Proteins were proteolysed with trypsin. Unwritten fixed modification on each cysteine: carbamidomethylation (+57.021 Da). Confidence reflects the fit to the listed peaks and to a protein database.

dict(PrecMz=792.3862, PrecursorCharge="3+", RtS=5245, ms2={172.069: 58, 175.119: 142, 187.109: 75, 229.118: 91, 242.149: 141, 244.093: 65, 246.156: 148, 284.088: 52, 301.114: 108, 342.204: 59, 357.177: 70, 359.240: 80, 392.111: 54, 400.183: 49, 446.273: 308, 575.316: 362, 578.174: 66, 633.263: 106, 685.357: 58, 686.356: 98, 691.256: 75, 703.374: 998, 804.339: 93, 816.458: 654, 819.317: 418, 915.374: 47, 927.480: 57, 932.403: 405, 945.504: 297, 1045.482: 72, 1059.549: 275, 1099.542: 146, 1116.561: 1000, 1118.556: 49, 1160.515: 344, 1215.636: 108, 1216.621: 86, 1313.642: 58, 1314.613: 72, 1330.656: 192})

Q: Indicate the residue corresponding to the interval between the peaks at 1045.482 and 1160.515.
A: The match is aspartate (D): gap 115.033, residue mass 115.027.

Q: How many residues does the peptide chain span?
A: Number of residues: 21.

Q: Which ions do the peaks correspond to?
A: {"y10": 1116.561, "y6": 703.374, "y7": 816.458, "b7": 819.317, "b8": 932.403, "y5": 575.316, "b10": 1160.515, "y4": 446.273, "y8": 945.504, "y9": 1059.549, "y12": 1330.656, "y2": 246.156, "y10-NH3": 1099.542, "y1": 175.119, "b2": 242.149, "int GNE": 301.114, "y11": 1215.636, "b5": 633.263, "y6-NH3": 686.356, "int DL": 229.118, "y3": 359.240, "b9": 1045.482, "b3": 357.177, "int QD": 244.093, "int DLL": 342.204, "y6-H2O": 685.357, "y12-NH3": 1313.642, "y8-H2O": 927.480, "int DEM[Oxidation]": 392.111, "int VGNE": 400.183, "b8-NH3": 915.374}

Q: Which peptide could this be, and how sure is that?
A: LQDEM[Oxidation]ADLLDVGNEIQESLAR (prob. 0.99)

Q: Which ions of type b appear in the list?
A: b2, b3, b5, b7, b8, b9 and b10.